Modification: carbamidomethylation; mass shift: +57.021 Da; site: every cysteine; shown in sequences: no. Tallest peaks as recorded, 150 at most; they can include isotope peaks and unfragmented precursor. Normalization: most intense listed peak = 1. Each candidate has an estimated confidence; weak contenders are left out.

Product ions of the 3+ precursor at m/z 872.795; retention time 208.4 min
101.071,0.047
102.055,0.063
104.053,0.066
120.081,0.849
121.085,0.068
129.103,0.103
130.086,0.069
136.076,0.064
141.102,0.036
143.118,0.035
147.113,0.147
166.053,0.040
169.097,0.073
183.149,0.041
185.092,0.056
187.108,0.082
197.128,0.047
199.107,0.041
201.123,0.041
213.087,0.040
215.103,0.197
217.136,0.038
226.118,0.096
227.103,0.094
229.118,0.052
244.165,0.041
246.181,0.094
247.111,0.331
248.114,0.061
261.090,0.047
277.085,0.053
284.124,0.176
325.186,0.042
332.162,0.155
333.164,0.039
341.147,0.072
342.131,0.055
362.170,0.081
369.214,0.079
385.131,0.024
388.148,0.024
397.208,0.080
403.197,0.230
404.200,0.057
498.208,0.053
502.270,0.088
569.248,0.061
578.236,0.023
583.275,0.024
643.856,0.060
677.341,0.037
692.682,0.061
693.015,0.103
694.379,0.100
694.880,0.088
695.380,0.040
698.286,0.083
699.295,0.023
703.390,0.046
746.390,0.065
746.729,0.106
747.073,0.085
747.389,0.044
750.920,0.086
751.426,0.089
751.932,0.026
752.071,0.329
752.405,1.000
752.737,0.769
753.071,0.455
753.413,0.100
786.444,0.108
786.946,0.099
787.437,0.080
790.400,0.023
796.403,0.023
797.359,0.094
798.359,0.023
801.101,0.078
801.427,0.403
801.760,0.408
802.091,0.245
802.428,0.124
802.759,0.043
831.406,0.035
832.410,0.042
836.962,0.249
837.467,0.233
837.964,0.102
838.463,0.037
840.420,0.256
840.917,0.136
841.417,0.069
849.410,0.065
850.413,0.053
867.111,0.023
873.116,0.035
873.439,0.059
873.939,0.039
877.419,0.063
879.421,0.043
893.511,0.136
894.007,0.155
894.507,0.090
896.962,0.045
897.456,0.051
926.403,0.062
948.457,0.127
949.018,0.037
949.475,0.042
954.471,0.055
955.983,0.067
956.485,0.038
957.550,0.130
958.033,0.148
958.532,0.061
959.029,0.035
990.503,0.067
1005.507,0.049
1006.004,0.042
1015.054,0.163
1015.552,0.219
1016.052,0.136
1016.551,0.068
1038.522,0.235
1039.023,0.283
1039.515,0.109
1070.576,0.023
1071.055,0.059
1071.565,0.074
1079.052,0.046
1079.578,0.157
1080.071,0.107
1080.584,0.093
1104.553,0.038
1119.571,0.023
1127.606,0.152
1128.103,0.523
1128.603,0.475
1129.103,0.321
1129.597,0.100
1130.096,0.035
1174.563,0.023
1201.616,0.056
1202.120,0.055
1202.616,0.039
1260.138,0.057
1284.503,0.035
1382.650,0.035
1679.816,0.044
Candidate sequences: {"VDFPQDQLTALTGRIQEAGTEVVK selected as M+1": "possible", "VDFPQ[Deamidated]DQLTALTGRIQEAGTEVVK": "unlikely"}
The extra dalton could be deamidation or an isotope peak.
What each peak is (first sequence): 147.113 -> y1 | 246.181 -> y2 | 703.390 -> y7 | 643.856 -> y12++ | 694.379 -> y13++ | 750.920 -> y14++ | 786.444 -> y15++ | 836.962 -> y16++ | 893.511 -> y17++ | 957.550 -> y18++ | 1015.054 -> y19++ | 1127.606 -> y21++ | 752.071 -> y21+++ | 215.103 -> b2 | 362.170 -> b3 | 129.103 -> y1-H2O | 130.086 -> y1-NH3 | 949.018 -> y18-NH3++ | 1070.576 -> y20-NH3++ | 187.108 -> a2 | 341.147 -> int PQD | 101.071 -> Imm-Q | 102.055 -> Imm-E | 120.081 -> Imm-F | 121.085 -> Imm-F iso1 | 694.880 -> y13++ iso1 | 695.380 -> y13++ iso2 | 751.426 -> y14++ iso1 | 751.932 -> y14++ iso2 | 752.405 -> y21+++ iso1 | 752.737 -> y21+++ iso2 | 753.071 -> y21+++ iso3 | 786.946 -> y15++ iso1 | 837.467 -> y16++ iso1 | 837.964 -> y16++ iso2 | 838.463 -> y16++ iso3 | 894.007 -> y17++ iso1 | 894.507 -> y17++ iso2 | 1015.552 -> y19++ iso1 | 1016.052 -> y19++ iso2 | 1016.551 -> y19++ iso3 | 1128.103 -> y21++ iso1 | 1128.603 -> y21++ iso2 | 1129.103 -> y21++ iso3

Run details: The origin of the sample is Homo sapiens. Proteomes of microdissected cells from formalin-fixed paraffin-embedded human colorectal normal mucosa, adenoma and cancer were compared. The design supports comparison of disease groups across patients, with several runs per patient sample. Recorded for this sample: material: colorectal tissue, microdissected cells (FFPE); clinical group: cancer. The peptides result from digestion with trypsin. Fragmentation used: HCD.